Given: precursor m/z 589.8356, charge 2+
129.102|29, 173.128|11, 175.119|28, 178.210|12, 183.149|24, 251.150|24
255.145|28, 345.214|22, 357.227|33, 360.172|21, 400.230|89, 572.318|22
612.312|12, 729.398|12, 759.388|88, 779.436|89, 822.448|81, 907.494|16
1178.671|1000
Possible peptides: {"SLRPLPDGAPR": "near certain"}
Molecular formula: C51H87N17O15
Calculated monoisotopic mass: 1177.6568 Da
Error: -0.1 ppm
Explained intensity: 84%
Cleavages seen: 5 of 10
Neutral mass: 1177.657 Da
Residues the ladder does not order: S1-R3, P4-L5, P6-D7, G8-A9
Assigned peaks: a(2) (173.13), y(1) (175.12), y(2)-NH3 (255.15), b(3) (357.23), y(4) (400.23), y(6) (612.31), b(7) (779.44), y(8) (822.45), b(9) (907.49), precursor (1178.67)

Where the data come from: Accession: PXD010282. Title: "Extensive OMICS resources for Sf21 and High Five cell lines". Species in the dataset: Spodoptera frugiperda and Trichoplusia ni. Recorded for this sample: strain: High Five; material: cells; extract: tryptic peptides, high pH reversed-phase prefractionated; method: MaxQuant Andromeda peak list, HCD FTMS. The digesting enzyme was trypsin. Fragment peaks have been charge-reduced to 1+ wherever their charge could be determined.